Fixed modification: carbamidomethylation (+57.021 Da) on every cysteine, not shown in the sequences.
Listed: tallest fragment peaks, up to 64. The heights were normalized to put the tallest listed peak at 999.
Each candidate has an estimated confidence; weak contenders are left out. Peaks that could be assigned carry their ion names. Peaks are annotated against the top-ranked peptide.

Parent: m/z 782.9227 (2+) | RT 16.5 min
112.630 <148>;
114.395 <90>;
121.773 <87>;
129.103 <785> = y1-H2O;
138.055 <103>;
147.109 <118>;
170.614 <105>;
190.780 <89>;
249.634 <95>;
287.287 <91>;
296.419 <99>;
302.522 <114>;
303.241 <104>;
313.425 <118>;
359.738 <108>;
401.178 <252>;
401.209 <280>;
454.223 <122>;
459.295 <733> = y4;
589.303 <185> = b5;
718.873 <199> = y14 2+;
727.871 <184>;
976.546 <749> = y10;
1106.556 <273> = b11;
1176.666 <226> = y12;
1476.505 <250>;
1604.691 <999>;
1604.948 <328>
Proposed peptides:
- KMESLGSTSGKPSKK (fairly high)
Modifications: none; Precursor error: +1.2 ppm; Matched intensity: 45%; Neutral mass: 1563.831 Da; Order taken from the database: M2-E3, S4-L5, G6-K11, P12-K15

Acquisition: The sample was prepared from Schistosoma mansoni. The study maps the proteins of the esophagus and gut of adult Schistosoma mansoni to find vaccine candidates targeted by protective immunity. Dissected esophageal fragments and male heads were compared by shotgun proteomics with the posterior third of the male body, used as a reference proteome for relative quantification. Sample conditions: material: esophageal fragment; time: adult, 45 days after mouse infection. Protease: trypsin.